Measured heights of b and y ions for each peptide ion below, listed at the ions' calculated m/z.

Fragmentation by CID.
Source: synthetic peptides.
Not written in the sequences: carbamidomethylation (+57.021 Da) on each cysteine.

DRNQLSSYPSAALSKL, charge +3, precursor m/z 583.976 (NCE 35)
174.12   1 (y3++)
260.20   10 (y2)
266.18   1 (y5++)
272.14   1 (b2)
301.70   1 (y6++)
314.16   2 (b5++)
345.21   1 (y7++)
347.23   3 (y3)
357.68   2 (b6++)
386.18   1 (b3)
393.74   15 (y8++)
401.20   2 (b7++)
460.31   6 (y4)
475.27   10 (y9++)
482.73   31 (b8++)
514.24   3 (b4)
518.79   7 (y10++)
531.25   6 (b9++)
531.35   6 (y5)
574.77   9 (b10++)
602.39   2 (y6)
610.29   3 (b11++)
618.85   1 (y12++)
627.32   2 (b5)
645.81   3 (b12++)
689.42   2 (y7)
702.35   13 (b13++)
714.35   2 (b6)
745.87   34 (b14++)
786.47   25 (y8)
801.38   5 (b7)
809.91   100 (b15++)
949.54   1 (y9)
964.45   9 (b8)
1036.57   2 (y10)
1123.60   1 (y11)
1148.53   1 (b10)
1219.57   1 (b11)
1290.61   1 (b12)
1403.69   1 (b13)
1490.72   1 (b14)

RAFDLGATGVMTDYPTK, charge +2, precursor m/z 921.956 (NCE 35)
345.21   22 (y3)
375.21   4 (b3)
416.72   3 (b8++)
445.23   2 (b9++)
490.24   36 (b4)
494.76   1 (b10++)
506.24   1 (y9++)
508.28   48 (y4)
560.28   2 (b11++)
592.29   1 (y11++)
603.32   5 (b5)
610.81   1 (b12++)
620.80   3 (y12++)
623.30   6 (y5)
660.35   5 (b6)
668.32   1 (b13++)
677.34   1 (y13++)
724.35   7 (y6)
731.38   8 (b7)
734.85   2 (y14++)
749.85   1 (b14++)
798.38   1 (b15++)
808.39   38 (y15++)
832.43   12 (b8)
848.90   7 (b16++)
855.39   12 (y7)
889.45   30 (b9)
954.46   2 (y8)
988.52   19 (b10)
1011.48   5 (y9)
1112.53   4 (y10)
1119.56   14 (b11)
1183.57   4 (y11)
1220.61   7 (b12)
1240.59   5 (y12)
1335.64   100 (b13)
1353.67   32 (y13)
1468.70   3 (y14)
1498.70   40 (b14)
1615.77   1 (y15)
1696.80   4 (b16)

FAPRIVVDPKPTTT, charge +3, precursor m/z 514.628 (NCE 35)
219.11   13 (b2)
221.11   1 (y2)
293.18   1 (b5++)
316.17   1 (b3)
322.68   9 (y6++)
342.71   5 (b6++)
380.20   4 (y7++)
392.25   8 (b7++)
419.21   1 (y4)
429.73   6 (y8++)
449.76   18 (b8++)
472.27   1 (b4)
479.27   1 (y9++)
547.31   1 (y5)
562.33   1 (b10++)
585.35   1 (b5)
610.86   1 (b11++)
613.86   1 (y11++)
644.36   22 (y6)
661.39   5 (b12++)
662.39   100 (y12++)
684.42   6 (b6)
697.90   1 (y13++)
711.91   27 (b13++)
759.39   6 (y7)
783.49   7 (b7)
858.46   3 (y8)
898.51   7 (b8)
957.53   1 (y9)
995.57   1 (b9)

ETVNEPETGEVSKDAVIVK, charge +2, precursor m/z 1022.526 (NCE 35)
359.27   2 (y3)
444.21   2 (b4)
529.37   14 (y5)
544.32   1 (y10++)
572.83   1 (y11++)
573.25   1 (b5)
623.36   5 (y12++)
644.40   7 (y6)
670.30   1 (b6)
736.40   16 (y14++)
758.34   2 (b14++)
772.49   2 (y7)
793.86   8 (b15++)
799.35   2 (b7)
800.93   8 (y15++)
843.40   7 (b16++)
857.95   21 (y16++)
859.52   9 (y8)
899.94   11 (b17++)
900.39   11 (b8)
907.48   18 (y17++)
958.59   100 (y9)
1086.46   4 (b10)
1087.64   1 (y10)
1144.66   10 (y11)
1185.53   3 (b11)
1245.70   13 (y12)
1272.56   2 (b12)
1374.75   2 (y13)
1400.65   2 (b13)
1471.80   55 (y14)
1515.68   7 (b14)
1586.72   2 (b15)
1600.84   3 (y15)
1714.89   1 (y16)
1798.87   9 (b17)
1813.95   1 (y17)

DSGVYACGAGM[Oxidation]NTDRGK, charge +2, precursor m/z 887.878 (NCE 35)
260.09   1 (b3)
359.16   6 (b4)
360.24   23 (y3)
475.26   5 (y4)
483.23   1 (y9++)
511.74   1 (y10++)
522.22   5 (b5)
576.31   7 (y5)
591.75   5 (y11++)
593.26   7 (b6)
627.27   10 (y12++)
690.35   9 (y6)
708.80   36 (y13++)
753.29   4 (b7)
758.34   5 (y14++)
786.85   11 (y15++)
810.31   4 (b8)
814.83   4 (b16++)
830.36   100 (y16++)
837.39   5 (y7)
881.35   1 (b9)
894.41   10 (y8)
938.37   2 (b10)
965.45   8 (y9)
1022.47   30 (y10)
1085.40   2 (b11)
1182.50   32 (y11)
1199.45   1 (b12)
1253.54   26 (y12)
1300.49   3 (b13)
1415.52   10 (b14)
1416.60   22 (y13)
1515.67   1 (y14)
1571.62   2 (b15)
1572.69   1 (y15)
1628.64   2 (b16)

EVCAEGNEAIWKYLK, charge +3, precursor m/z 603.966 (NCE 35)
212.13   1 (y3++)
229.12   1 (b2)
260.20   1 (y2)
276.18   1 (y4++)
369.22   2 (y5++)
389.15   1 (b3)
423.26   1 (y3)
425.76   2 (y6++)
460.19   1 (b4)
461.28   2 (y7++)
525.80   1 (y8++)
551.36   1 (y4)
582.82   5 (y9++)
589.23   1 (b5)
611.33   70 (y10++)
675.86   79 (y11++)
694.32   1 (b12++)
711.37   100 (y12++)
737.43   3 (y5)
760.29   1 (b7)
775.85   1 (b13++)
791.39   48 (y13++)
832.39   1 (b14++)
840.92   1 (y14++)
850.52   2 (y6)
889.34   1 (b8)
921.56   1 (y7)
960.37   1 (b9)
1050.60   1 (y8)
1073.46   1 (b10)
1259.54   1 (b11)
1350.71   1 (y11)
1387.63   1 (b12)

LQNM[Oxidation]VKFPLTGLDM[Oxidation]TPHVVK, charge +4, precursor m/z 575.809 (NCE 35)
173.13   1 (y3++)
227.47   1 (y6+++)
242.15   12 (b2)
246.18   5 (y2)
276.49   3 (y7+++)
290.18   3 (y5++)
314.83   2 (y8+++)
345.25   5 (y3)
352.52   2 (y9+++)
356.19   2 (b3)
365.70   3 (b6++)
405.21   4 (y11+++)
414.23   12 (y7++)
439.23   12 (b7++)
471.74   7 (y8++)
475.26   45 (y13+++)
482.31   5 (y4)
487.76   6 (b8++)
503.23   8 (b4)
524.28   23 (y14+++)
528.28   13 (y9++)
544.30   17 (b9++)
556.79   36 (y10++)
566.98   29 (y15+++)
579.36   2 (y5)
594.83   4 (b10++)
602.30   8 (b5)
607.32   40 (y11++)
623.34   9 (b11++)
649.01   2 (y17+++)
663.86   16 (y12++)
679.88   3 (b12++)
680.41   15 (y6)
685.68   16 (b18+++)
687.03   100 (y18+++)
718.71   9 (b19+++)
729.71   13 (y19+++)
730.39   23 (b6)
737.39   6 (b13++)
785.92   6 (y14++)
810.91   3 (b14++)
827.44   9 (y7)
861.43   3 (b15++)
877.46   13 (b7)
899.50   1 (y16++)
942.47   6 (y8)
973.02   1 (y17++)
974.51   1 (b8)
978.49   1 (b17++)
1028.02   1 (b18++)
1055.56   1 (y9)
1087.60   2 (b9)
1112.58   1 (y10)
1188.64   1 (b10)
1213.62   1 (y11)
1245.67   1 (b11)